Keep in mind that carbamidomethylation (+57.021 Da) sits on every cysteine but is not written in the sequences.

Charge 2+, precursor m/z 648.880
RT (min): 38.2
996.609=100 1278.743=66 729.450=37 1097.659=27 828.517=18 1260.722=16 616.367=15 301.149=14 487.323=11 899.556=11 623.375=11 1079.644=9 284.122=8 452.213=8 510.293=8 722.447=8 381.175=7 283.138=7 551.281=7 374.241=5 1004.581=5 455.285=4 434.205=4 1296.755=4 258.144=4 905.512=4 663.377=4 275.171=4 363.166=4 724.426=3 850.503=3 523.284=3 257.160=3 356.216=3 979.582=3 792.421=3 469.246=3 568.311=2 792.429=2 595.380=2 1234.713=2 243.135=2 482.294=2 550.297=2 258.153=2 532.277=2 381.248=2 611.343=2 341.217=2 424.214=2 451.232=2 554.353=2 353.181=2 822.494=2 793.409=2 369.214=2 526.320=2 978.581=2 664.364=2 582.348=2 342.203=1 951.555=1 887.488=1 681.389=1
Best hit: QATPAVLELVQK - 99%
Calculated monoisotopic mass: 1295.7449 Da | Matched intensity: 73% | Bond coverage: 9 of 11 | Protein: Outer membrane protein (CCNA_01956, A0A0H3C8M2) | Organism: Caulobacter vibrioides | Neutral mass: 1295.745 Da
Ion assignments:
243.135 internal LE
257.160 y2-H2O
258.144 y2-NH3
275.171 y2
283.138 b3-H2O
284.122 b3-NH3
301.149 b3
341.217 internal LVQ
342.203 internal VLE
356.216 internal LEL
369.214 internal TPAV
374.241 y3
381.175 b4-NH3
381.248 internal PAVL
451.232 b5-H2O
452.213 b5-NH3
455.285 internal VLEL
469.246 b5
487.323 y4
510.293 internal PAVLE
550.297 b6-H2O
551.281 b6-NH3
568.311 b6
616.367 y5
623.375 internal PAVLEL
663.377 b7-H2O
664.364 b7-NH3
681.389 b7
729.450 y6
792.421 b8-H2O
793.409 b8-NH3
828.517 y7
899.556 y8
905.512 b9-H2O
979.582 y9-NH3
996.609 y9
1004.581 b10-H2O
1079.644 y10-H2O
1097.659 y10
1296.755 prec

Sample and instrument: The analysed material came from Caulobacter vibrioides NA1000. Conditions of this sample: strain: NA1000; material: whole cells. Digestion was done with trypsin. The mass spectrometer was timsTOF Pro.